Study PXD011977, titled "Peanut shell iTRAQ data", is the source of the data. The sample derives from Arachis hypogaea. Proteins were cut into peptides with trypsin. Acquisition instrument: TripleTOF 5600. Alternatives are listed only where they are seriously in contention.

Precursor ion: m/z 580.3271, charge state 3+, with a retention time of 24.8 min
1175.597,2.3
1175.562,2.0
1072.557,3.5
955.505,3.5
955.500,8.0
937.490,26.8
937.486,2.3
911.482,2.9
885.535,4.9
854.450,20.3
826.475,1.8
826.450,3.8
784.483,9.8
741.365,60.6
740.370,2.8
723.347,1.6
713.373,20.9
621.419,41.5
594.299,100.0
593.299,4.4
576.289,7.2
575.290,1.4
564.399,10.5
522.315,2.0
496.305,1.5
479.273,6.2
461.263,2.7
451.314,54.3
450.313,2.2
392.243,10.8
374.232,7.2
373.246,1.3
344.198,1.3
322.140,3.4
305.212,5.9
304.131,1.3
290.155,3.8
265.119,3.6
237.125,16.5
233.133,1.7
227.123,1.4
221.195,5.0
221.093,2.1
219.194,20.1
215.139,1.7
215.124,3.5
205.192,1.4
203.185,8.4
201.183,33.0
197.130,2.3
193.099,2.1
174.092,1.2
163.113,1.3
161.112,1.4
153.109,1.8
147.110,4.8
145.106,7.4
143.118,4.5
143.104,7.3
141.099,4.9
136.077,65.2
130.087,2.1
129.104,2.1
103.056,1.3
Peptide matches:
1) (itraq8)-SSDFLTYGIK(itraq8) (70%)
2) (itraq8)-SSDFLTYGLK(itraq8) (30%)
The I/L forms fit the peaks equally well.
Interpreted peaks (top candidate): 451.31 [y1], 564.40 [y2], 621.42 [y3], 784.48 [y4], 885.54 [y5], 392.24 [b1], 479.27 [b2], 594.30 [b3], 741.37 [b4], 854.45 [b5], 955.51 [b6], 461.26 [b2-H2O], 576.29 [b3-H2O], 937.49 [b6-H2O], 713.37 [a4], 826.45 [a5], 215.14 [int LT], 265.12 [int TY], 322.14 [int TYG], 136.08 [Imm-Y], 305.21 [tag ion]